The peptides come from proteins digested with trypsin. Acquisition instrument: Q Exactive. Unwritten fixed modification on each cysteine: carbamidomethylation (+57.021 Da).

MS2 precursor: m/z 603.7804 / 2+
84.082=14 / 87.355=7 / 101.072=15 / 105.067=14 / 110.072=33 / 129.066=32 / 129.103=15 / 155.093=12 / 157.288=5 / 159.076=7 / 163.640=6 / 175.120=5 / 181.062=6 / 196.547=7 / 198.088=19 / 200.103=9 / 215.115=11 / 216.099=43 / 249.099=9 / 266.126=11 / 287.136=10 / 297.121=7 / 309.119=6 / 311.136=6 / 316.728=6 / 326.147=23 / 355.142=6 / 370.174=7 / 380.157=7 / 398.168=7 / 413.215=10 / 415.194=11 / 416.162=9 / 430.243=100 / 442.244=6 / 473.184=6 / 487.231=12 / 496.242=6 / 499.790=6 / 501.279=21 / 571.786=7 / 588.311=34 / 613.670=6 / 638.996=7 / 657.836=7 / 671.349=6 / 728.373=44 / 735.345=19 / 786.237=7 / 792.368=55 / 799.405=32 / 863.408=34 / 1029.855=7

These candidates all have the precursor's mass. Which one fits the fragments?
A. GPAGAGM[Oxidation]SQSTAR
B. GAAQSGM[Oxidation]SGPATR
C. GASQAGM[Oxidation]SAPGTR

GASQAGM[Oxidation]SAPGTR, labeled C.

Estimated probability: 0.99
Marked peaks: 430.243 = y4 | 792.368 = y8 | 728.373 = y8-64 | 216.099 = b3 | 588.311 = y6 | 863.408 = y9 | 799.405 = y9-64 | 129.066 = b2 | 326.147 = b4-18 | 501.279 = y5 | 735.345 = y7 | 198.088 = b3-18 | 101.072 = a2 | 487.231 = y10-18^2 | 415.194 = b5 | 413.215 = y4-17 | 287.136 = internal ASQ | 200.103 = internal QA | 398.168 = b5-17 | 159.076 = internal AS | 571.786 = precursor-64^2 | 671.349 = y7-64 | 496.242 = y10^2 | 175.120 = y1